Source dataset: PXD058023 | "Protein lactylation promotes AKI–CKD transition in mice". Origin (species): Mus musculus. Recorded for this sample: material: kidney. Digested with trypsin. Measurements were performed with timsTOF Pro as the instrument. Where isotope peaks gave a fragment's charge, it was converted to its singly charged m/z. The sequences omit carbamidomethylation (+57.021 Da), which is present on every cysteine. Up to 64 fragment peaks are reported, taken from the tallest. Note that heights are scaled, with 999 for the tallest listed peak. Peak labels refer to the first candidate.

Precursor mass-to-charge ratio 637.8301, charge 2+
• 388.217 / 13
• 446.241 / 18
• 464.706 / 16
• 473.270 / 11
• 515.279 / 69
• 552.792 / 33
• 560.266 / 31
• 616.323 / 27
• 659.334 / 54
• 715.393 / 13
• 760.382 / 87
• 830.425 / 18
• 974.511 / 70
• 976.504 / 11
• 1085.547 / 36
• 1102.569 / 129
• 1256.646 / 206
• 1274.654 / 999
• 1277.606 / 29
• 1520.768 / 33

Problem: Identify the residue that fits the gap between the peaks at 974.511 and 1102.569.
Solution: For a gap of 128.058, the match is glutamine (Q), with residue mass 128.059.

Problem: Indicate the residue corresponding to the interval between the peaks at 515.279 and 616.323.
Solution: The observed gap, 101.044, agrees with the residue mass of threonine (T), 101.048.

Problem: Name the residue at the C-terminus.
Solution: Lysine, i.e. K.

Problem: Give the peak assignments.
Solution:
ion	m/z
y4	388.217
y6 +DG	560.266
y7 +V	659.334
y8 +T	760.382
y9 +K(hib)	974.511
y10 +Q	1102.569
b4	515.279
b5 +T	616.323
b6 +V	715.393
b7 +D	830.425
y10-NH3	1085.547
p	1274.654

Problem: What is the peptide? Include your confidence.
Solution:
* ATQK(hib)TVDGPSGK - high

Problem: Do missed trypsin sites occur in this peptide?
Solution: No, none.

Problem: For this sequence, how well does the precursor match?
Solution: The error is -4.5 ppm relative to the theoretical m/z of 637.8330.